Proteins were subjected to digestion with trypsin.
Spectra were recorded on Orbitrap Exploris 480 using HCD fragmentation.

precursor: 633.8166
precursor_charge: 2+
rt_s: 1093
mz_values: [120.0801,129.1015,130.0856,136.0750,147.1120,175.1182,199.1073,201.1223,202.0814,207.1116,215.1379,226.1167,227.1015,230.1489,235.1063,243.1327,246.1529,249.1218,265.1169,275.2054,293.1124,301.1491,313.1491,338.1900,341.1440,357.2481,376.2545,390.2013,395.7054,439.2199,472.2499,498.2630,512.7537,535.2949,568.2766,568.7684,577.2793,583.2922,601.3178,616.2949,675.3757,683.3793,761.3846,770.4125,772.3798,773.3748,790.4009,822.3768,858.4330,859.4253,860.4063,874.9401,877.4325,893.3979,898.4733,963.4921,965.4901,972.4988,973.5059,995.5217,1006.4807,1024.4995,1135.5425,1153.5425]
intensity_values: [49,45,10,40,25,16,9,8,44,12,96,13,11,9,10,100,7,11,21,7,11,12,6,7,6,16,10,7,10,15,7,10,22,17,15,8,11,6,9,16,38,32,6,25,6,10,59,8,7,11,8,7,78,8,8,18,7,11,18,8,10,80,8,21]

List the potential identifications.
  IEFSN(deam)GNQTKK [firm]

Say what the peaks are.
immonium F = 120.0801 | y1-H2O = 129.1015 | y1-NH3 = 130.0856 | y1 = 147.1120 | internal-FS-CO = 207.1116 | a2 = 215.1379 | internal-TK = 230.1489 | internal-FS = 235.1063 | b2 = 243.1327 | y2 = 275.2054 | y6(2+) = 338.1900 | y3 = 376.2545 | b3 = 390.2013 | y7(2+) = 395.7054 | y8(2+) = 439.2199 | internal-NQTK = 472.2499 | y9(2+) = 512.7537 | y10(2+) = 577.2793 | y6 = 675.3757 | y7-NH3 = 773.3748 | y7 = 790.4009 | y8-H2O = 859.4253 | y8-NH3 = 860.4063 | y8 = 877.4325 | y9-H2O = 1006.4807 | y9 = 1024.4995 | y10 = 1153.5425

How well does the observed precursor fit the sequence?
The expected m/z is 633.8199, making the error -5.2 ppm.

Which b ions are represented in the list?
b2 and b3.

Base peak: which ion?
You are looking at b2 at m/z 243.1327, which corresponds to the first 2 residues (IE), charge 1+.